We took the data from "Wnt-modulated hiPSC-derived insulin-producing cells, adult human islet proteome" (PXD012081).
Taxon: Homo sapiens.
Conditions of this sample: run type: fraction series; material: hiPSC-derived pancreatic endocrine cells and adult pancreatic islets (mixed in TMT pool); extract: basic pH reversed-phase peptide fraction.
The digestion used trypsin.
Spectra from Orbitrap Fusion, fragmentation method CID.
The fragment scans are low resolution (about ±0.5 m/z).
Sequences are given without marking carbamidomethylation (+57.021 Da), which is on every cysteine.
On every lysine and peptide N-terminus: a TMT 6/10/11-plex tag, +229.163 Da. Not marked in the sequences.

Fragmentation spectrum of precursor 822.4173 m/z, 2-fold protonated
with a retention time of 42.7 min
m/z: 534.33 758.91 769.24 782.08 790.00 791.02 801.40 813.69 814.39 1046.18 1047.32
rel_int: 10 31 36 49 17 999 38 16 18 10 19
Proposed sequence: STGNTQVEYM(ox)IR
Confidence: 0.60
Explained peaks: 801.40 is b6-17